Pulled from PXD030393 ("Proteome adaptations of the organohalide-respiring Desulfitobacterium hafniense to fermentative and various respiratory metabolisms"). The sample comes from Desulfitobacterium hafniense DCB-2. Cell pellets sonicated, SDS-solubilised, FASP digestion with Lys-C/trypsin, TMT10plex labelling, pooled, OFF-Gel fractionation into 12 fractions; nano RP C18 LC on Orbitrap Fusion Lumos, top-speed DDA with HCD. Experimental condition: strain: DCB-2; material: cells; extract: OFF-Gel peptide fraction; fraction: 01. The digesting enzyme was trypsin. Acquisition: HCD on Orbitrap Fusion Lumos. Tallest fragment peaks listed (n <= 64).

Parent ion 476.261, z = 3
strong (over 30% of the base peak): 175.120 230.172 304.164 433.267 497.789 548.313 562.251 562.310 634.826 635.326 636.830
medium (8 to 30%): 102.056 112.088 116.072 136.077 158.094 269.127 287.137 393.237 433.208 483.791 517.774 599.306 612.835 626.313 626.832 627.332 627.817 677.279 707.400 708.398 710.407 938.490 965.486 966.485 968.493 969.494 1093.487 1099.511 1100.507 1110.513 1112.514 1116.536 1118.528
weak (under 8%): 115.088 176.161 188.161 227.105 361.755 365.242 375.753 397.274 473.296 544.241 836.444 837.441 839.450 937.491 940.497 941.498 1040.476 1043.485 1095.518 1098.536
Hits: {"(tmt)-YK(tmt)DEEER": 0.99}
Monoisotopic mass: 1425.7506 Da
Bonds covered: 6 of 6
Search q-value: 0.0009
Termini: one end was not made by the enzyme
Explained peaks: y1 = 175.120; y2 = 304.164; y3 = 433.208; y4 = 562.251; y5 = 677.279; y6^2+ = 517.774; b1 = 393.237; b2^2+ = 375.753; b3^2+ = 433.267; b4^2+ = 497.789; b5^2+ = 562.310; b6^2+ = 626.832; y1-17 = 158.094; y2-17 = 287.137; y4-18 = 544.241; a1 = 365.242; internal-K(tmt)D = 473.296; imm(E) = 102.056; imm(R-17) = 112.088; imm(Y) = 136.077; cleaved tag = 230.172; b6^2+ M+1 = 627.332